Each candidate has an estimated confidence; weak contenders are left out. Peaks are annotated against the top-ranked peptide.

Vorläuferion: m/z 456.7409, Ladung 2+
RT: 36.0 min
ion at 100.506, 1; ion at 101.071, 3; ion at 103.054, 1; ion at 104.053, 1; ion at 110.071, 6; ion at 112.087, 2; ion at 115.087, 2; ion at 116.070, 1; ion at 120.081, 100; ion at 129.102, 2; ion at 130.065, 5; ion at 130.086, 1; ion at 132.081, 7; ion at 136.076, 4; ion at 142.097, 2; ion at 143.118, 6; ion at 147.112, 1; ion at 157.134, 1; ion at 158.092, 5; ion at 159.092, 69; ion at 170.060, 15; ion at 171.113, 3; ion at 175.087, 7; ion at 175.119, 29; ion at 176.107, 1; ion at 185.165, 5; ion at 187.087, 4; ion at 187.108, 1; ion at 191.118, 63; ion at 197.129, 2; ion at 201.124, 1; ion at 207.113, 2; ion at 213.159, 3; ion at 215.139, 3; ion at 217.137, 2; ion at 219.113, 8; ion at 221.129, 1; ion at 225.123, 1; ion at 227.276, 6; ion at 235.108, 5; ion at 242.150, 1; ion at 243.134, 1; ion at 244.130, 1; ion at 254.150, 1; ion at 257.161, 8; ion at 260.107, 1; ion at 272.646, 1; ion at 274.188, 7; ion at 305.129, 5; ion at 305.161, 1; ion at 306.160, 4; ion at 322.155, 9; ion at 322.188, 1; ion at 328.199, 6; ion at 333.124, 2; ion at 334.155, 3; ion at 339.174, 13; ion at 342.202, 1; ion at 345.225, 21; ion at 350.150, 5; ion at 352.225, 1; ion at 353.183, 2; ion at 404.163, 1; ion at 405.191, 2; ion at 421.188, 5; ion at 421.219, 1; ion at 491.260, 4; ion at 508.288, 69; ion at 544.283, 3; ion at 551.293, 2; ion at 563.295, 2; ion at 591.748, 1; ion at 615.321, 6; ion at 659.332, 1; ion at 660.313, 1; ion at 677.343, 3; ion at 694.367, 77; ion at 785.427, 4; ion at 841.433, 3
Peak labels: 175.12 is y1 | 274.19 is y2 | 345.23 is y3 | 508.29 is y4 | 694.37 is y5 | 841.43 is y6 | 421.22 is y6^2 | 219.11 is b2 | 405.19 is b3 | 158.09 is y1-NH3 | 257.16 is y2-NH3 | 328.20 is y3-NH3 | 491.26 is y4-NH3 | 677.34 is y5-NH3 | 339.17 is y5-NH3^2 | 191.12 is a2 | 143.12 is int. AV-CO | 171.11 is int. AV | 207.11 is int. YA-CO | 235.11 is int. YA | 306.16 is int. FW-CO | 322.16 is int. WY-CO | 334.16 is int. FW | 350.15 is int. WY | 421.19 is int. WYA | 112.09 is immonium R-NH3 | 120.08 is immonium F | 136.08 is immonium Y | 159.09 is immonium W
Leading candidate: AFWYAVR
Probability: 99%
Mods: none; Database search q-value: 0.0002; Observed mass: 911.467 Da; Order not shown by the fragments: none

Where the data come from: The protease here was trypsin. The method of fragmentation was HCD.